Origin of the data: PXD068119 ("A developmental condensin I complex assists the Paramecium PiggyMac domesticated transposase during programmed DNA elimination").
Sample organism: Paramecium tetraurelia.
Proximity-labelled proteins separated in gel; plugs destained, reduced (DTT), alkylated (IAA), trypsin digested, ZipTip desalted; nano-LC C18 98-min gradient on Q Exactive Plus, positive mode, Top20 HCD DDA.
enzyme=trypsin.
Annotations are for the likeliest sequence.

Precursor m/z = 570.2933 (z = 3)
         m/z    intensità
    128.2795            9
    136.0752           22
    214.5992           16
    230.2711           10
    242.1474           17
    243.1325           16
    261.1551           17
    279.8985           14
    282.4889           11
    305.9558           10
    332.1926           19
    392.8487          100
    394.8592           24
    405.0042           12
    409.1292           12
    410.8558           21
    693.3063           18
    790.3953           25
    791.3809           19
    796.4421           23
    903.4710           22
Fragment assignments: 261.1551 is y2, 332.1926 is y3, 790.3953 is y7, 903.4710 is y8, 693.3063 is b6, 136.0752 is Y immonium
What it could be:
1) YTADIELLETDIANK | high, 90%
Modifications: none
Mass error: +0.8 ppm
Explained intensity: 28%
Neutral mass: 1707.858 Da
Order not fixed by the main ion series: Y1-E6, E9-I12, N14-K15